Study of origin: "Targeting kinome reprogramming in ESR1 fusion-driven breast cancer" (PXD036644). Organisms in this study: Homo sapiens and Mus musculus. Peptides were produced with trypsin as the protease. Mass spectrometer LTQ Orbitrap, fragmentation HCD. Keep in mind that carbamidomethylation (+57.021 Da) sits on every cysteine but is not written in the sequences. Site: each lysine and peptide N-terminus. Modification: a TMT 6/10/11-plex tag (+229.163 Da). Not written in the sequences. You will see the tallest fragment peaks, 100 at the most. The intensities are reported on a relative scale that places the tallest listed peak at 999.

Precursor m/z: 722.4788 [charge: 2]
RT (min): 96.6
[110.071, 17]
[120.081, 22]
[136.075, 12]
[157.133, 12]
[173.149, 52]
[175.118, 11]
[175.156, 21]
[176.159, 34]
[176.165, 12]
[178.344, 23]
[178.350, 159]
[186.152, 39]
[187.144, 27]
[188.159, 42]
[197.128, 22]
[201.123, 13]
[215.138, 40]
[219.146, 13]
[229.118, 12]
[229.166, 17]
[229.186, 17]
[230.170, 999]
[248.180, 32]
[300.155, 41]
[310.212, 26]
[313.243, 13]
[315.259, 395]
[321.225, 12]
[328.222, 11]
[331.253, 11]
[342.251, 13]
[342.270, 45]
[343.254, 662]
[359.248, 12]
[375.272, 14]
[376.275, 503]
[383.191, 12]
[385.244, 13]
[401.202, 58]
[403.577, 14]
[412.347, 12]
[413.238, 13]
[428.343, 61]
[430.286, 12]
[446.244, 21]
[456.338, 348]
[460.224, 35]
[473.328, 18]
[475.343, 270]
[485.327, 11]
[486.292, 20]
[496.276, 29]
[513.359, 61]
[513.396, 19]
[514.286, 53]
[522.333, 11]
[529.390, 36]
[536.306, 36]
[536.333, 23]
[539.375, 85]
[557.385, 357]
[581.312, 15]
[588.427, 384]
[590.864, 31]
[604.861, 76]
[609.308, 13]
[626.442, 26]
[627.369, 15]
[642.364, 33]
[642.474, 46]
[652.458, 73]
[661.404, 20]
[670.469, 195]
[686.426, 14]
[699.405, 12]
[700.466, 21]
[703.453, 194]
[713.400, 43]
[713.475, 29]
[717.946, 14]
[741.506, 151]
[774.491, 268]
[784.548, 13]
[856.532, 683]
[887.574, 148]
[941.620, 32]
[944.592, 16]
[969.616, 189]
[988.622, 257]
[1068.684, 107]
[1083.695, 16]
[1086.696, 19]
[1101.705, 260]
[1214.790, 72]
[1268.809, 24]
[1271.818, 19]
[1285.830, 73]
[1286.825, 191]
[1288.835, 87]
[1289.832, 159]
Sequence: IITLADIVK
ID confidence: firm
Alternatives: none in contention
PTMs: only the fixed ones
Molecular formula: C62[13C]8H124N12[15N]2O17
Monoisotopic mass: 1442.9478 Da
Matched intensity: 78%
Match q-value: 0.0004
Order not fixed by the main ion series: none
Marked peaks: y1+ at 376.275, y2+ at 475.343, y3+ at 588.427, y4+ at 703.453, y5+ at 774.491, y6+ at 887.574, y7+ at 988.622, y8+ at 1101.705, b1+ at 343.254, b2+ at 456.338, b3+ at 557.385, b4+ at 670.469, b5+ at 741.506, b6+ at 856.532, b7+ at 969.616, b8+ at 1068.684, y1-NH3+ at 359.248, y4-NH3+ at 686.426, y8-H2O+ at 1083.695, b3-H2O+ at 539.375, b4-H2O+ at 652.458, a1+ at 315.259, a2+ at 428.343, a3+ at 529.390, a4+ at 642.474, a7+ at 941.620, precursor-H2O++ at 713.475, int IT-CO at 187.144, int IT-H2O at 197.128, int DI-CO at 201.123, int IT at 215.138, int DI at 229.118, int LAD at 300.155, int ITL-H2O at 310.212, int ITL at 328.222, int TLAD at 401.202, int LADI at 413.238, cleaved tag at 230.170